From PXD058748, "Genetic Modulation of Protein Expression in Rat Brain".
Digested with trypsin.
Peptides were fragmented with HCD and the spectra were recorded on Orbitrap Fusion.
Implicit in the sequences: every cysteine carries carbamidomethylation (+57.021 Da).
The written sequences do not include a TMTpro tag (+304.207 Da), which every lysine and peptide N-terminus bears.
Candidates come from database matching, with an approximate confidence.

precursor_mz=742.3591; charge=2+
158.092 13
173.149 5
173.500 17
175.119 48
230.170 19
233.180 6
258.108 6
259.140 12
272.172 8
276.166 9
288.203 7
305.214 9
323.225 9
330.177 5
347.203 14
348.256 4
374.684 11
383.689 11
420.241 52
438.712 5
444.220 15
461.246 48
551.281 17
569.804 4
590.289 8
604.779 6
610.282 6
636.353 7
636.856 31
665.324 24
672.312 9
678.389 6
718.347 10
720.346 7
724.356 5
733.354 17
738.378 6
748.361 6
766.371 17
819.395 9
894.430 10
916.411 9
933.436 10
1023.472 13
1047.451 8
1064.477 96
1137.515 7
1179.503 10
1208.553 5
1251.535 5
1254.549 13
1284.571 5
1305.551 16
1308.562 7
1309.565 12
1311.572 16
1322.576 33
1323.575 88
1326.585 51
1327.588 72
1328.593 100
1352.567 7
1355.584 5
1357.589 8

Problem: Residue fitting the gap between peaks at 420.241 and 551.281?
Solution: Delta = 131.040; match: methionine (M) (residue mass 131.040).

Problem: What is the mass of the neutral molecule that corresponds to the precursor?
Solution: 1482.704 Da = 2 × (m/z − 1.00728).

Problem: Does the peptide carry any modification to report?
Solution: No reportable modification.

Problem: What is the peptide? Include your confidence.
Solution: DMNTQENATR (confidence 99%)

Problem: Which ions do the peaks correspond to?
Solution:
* 175.12 = y1+
* 276.17 = y2+
* 347.20 = y3+
* 461.25 = y4+
* 590.29 = y5+
* 718.35 = y6+
* 819.40 = y7+
* 933.44 = y8+
* 1064.48 = y9+
* 420.24 = b1+
* 551.28 = b2+
* 665.32 = b3+
* 766.37 = b4+
* 894.43 = b5+
* 1023.47 = b6+
* 1137.52 = b7+
* 1208.55 = b8+
* 158.09 = y1-NH3+
* 259.14 = y2-NH3+
* 330.18 = y3-NH3+
* 444.22 = y4-NH3+
* 916.41 = y8-NH3+
* 1047.45 = y9-NH3+
* 748.36 = b4-H2O+
* 738.38 = a4+
* 733.35 = precursor-H2O++
* 258.11 = int(QE)
* 305.21 = cleaved tag

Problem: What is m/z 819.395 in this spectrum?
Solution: m/z 819.395: y7+, the last 7 residues (TQENATR), charge 1+.